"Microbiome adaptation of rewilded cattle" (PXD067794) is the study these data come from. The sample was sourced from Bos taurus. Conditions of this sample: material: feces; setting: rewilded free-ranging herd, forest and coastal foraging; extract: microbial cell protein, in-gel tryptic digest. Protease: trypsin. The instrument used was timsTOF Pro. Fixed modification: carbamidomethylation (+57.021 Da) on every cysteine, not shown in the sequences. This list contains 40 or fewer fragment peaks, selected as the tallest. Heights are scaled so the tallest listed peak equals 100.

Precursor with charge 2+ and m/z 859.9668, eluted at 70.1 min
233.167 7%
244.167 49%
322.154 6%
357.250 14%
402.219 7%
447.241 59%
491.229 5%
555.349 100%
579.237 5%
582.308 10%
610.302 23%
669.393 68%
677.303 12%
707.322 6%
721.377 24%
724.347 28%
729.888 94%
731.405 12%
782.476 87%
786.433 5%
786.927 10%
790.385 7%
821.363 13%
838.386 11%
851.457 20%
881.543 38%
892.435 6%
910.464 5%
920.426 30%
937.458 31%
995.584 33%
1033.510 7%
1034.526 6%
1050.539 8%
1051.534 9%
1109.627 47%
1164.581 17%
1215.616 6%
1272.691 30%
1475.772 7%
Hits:
- FLWYNNVINPTLPK	99%
Formula: C84H123N19O20; Precursor mass error: -0.1 ppm; Backbone bonds with an ion: 11 of 13; Order taken from the database: P10-T11, P13-K14
Fragment assignments: [(233.167, "a2"), (244.167, "y2"), (357.250, "y3"), (447.241, "b3"), (555.349, "y5"), (582.308, "a4"), (610.302, "b4"), (669.393, "y6"), (707.322, "b5-NH3"), (721.377, "y12-NH3^2+"), (724.347, "b5"), (729.888, "y12^2+"), (782.476, "y7"), (786.433, "y13^2+"), (821.363, "b6-NH3"), (838.386, "b6"), (851.457, "parent-NH3^2+"), (881.543, "y8"), (920.426, "b7-NH3"), (937.458, "b7"), (995.584, "y9"), (1033.510, "b8-NH3"), (1050.539, "b8"), (1051.534, "b8 iso1"), (1109.627, "y10"), (1164.581, "b9"), (1272.691, "y11"), (1475.772, "b12")]